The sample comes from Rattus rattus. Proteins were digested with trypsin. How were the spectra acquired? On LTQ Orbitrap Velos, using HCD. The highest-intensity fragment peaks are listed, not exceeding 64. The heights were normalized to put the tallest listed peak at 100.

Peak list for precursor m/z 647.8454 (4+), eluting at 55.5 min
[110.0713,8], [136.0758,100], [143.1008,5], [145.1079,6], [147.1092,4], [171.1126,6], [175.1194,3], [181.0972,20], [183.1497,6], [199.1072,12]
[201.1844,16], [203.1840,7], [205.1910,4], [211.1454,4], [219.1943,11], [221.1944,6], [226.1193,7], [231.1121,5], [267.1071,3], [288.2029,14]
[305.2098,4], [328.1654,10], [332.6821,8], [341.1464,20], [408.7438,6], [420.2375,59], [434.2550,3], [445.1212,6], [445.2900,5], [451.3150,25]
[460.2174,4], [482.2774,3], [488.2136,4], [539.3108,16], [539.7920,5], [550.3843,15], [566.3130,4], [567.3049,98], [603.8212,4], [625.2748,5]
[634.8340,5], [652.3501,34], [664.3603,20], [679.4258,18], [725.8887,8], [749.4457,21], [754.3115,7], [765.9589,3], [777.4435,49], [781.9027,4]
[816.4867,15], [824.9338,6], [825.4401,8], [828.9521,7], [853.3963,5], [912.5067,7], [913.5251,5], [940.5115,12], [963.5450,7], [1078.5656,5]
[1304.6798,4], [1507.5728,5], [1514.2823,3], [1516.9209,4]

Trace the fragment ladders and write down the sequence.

The precursor's neutral mass is 2587.352 Da, given m/z 647.8454 and charge 4+.

Here is the y series, read from the C-terminus and starting from water plus a proton (19.018):
y1 451.3150: +432.2972 = K(+304.21)
y2 550.3843: +99.0693 = V
y3 679.4258: +129.0415 = E
y4 816.4867: +137.0609 = H
y5 963.5450: +147.0583 = F
y6 1078.5656: +115.0206 = D
From the final y ion to the full peptide (MH+): 1509.79 = a stretch of undetermined residues

The b series is read from the N-terminus and starts from a proton (1.007):
b1 420.2375: +419.2302 = D with the terminal +304.21
b2 567.3049: +147.0674 = F
b3 664.3603: +97.0554 = P
b4 777.4435: +113.0832 = L/I
b5 940.5115: +163.0680 = Y

Given the precursor mass, the b ion at 940.5115 and the y ion at 1078.5656 break bonds that are 570.29 apart: a stretch of undetermined residues

These steps get as far as (itraq8)-DFPLY<570.29>DFHEVK(itraq8), leaving the gaps open. Leu and Ile weigh the same, so both are written L.

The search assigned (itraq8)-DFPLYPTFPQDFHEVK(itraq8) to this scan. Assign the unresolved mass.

PTFPQ accounts for the 570.29 gap (calc. 570.280).
Calculated mass 2587.357 Da; observed 2587.352 Da.

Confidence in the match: near certain, 99%
Fragment assignments: 136.08 (Imm-Y), 567.30 (b2), 420.24 (b1), 777.44 (b4), 652.35 (y8++), 451.32 (y1), 749.45 (a4), 181.10 (int PT-H2O), 664.36 (b3), 341.15 (int PQD), 679.43 (y3), 539.31 (a2), 550.38 (y2), 816.49 (y4), 199.11 (int PT), 940.51 (b5), 825.44 (y11++ 13C), 725.89 (y9++), 110.07 (Imm-H), 963.55 (y5), 912.51 (a5), 226.12 (int PQ), 754.31 (int PQDFHE), 171.11 (int PT-CO), 408.74 (y4++), 824.93 (y11++), 183.15 (int PL-CO), 625.27 (int PQDFH), 539.79 (y6++), 1078.57 (y6), 913.53 (a5 13C), 211.15 (int PL), 603.82 (y7++), 305.21 (intact tag), 488.21 (int FPQD), 267.11 (int HE), 482.28 (y5++)